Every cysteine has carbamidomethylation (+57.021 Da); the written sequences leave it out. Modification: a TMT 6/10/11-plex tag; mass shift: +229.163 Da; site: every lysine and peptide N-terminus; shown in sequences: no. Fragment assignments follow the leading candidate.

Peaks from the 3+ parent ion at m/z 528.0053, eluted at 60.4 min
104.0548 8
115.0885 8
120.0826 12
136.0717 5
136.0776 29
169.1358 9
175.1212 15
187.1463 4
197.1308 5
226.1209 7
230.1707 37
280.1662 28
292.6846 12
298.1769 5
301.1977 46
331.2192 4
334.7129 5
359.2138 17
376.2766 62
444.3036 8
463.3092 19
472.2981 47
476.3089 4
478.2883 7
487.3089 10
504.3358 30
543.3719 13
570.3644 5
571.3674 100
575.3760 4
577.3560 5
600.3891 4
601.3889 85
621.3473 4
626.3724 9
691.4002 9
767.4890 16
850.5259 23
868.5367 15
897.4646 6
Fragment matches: 169.1358 = int VP-CO, 197.1308 = int VP, 226.1209 = int PQ, 230.1707 = cleaved tag, 280.1662 = int PVT-H2O, 292.6846 = y3-NH3 2+, 298.1769 = int PVT, 301.1977 = y3 2+, 331.2192 = a1, 359.2138 = b1, 376.2766 = y1, 444.3036 = a2, 472.2981 = b2, 487.3089 = y2-NH3, 504.3358 = y2, 543.3719 = a3, 571.3674 = b3, 601.3889 = y3, 767.4890 = b5, 850.5259 = b6-H2O, 868.5367 = b6
First choice: EIVPVTIPQK (99%)
PTMs: only the fixed ones | Calculated monoisotopic mass: 1580.9907 Da | Matched intensity: 78% | Bonds covered: 8 of 9 | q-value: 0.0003 | Protein: acetyl-CoA C-acetyltransferase (ACAT1, A0A669CA51) | Species: Oreochromis niloticus | Stretches of unproven order: P4-V5

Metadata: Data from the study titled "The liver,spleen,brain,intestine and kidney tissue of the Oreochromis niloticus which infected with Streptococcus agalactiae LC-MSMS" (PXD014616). Biological source: Oreochromis niloticus niloticus. Experimental condition: fraction: 5. Digestion of the proteins employed trypsin. The spectra come from Q Exactive, and fragmentation was by HCD.